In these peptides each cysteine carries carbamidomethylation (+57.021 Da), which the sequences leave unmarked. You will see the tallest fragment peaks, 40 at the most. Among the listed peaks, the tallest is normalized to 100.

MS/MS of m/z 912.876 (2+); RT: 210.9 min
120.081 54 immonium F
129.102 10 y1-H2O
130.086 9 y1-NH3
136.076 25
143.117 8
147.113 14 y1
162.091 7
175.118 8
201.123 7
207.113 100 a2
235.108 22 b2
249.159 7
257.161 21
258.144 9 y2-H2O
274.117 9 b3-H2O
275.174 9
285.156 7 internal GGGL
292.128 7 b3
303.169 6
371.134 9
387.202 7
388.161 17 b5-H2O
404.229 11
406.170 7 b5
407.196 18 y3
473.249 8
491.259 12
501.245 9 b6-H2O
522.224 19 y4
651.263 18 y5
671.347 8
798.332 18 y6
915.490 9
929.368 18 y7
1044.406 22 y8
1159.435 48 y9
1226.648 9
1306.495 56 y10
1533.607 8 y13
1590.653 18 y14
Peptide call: SFGGGLFDDMFEDMEK (confidence 0.99)
Elemental formula: C80H113N17O28S2
Share of listed intensity explained: 75%
Protein's organism: Homo sapiens
Cleavage: one end was not made by the enzyme

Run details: In terms of species, the sample is from Homo sapiens. Proteins were digested with trypsin. The mass spectrometer used was Q Exactive Plus, with HCD as the fragmentation method.